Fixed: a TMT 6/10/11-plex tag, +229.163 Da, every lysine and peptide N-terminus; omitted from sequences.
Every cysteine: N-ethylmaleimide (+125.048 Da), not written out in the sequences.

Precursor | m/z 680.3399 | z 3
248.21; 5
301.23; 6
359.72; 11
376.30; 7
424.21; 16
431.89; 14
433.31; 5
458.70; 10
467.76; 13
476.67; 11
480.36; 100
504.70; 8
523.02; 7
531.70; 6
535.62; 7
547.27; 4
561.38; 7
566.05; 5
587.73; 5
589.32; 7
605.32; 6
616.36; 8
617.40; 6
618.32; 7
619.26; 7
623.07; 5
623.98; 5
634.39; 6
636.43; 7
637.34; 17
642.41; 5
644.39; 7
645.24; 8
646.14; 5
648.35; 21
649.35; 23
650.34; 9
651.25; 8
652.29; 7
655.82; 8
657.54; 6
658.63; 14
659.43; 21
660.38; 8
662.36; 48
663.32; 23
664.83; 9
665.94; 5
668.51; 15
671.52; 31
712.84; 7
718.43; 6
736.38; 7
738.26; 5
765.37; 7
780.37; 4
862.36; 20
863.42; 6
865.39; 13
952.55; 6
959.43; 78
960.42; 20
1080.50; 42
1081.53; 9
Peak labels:
480.36: y8++
959.43: y8
1080.50: b9
649.35: b5
862.36: y7
960.42: y8 M+1
431.89: y7++
467.76: b8-H2O++
865.39: b7
476.67: b8++
1081.53: b9 M+1
650.34: b5 M+1
736.38: b6
765.37: y6
589.32: b10++
718.43: b6-H2O
952.55: b8
301.23: b1
531.70: b9-H2O++
863.42: y7 M+1
587.73: y10++
Interpretation: APPPGSESQPPPCHGAR - secure
Modified residues: only the fixed ones
Formula: C85[13C]4H136N25[15N]O27S
Calculated mass: 2037.9893 Da
Error: +4.2 ppm
Backbone bonds with an ion: 8 of 16
Organism: Mus musculus
Measured neutral mass: 2037.998 Da
Order taken from the database: P2-G5, P12-R17

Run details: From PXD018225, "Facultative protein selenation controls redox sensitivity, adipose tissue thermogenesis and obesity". Origin (species): Mus musculus. Enzyme: trypsin. The measurements used LTQ Orbitrap Velos as the mass spectrometer and CID for fragmentation. Expect fragment mass errors of up to 0.5 m/z.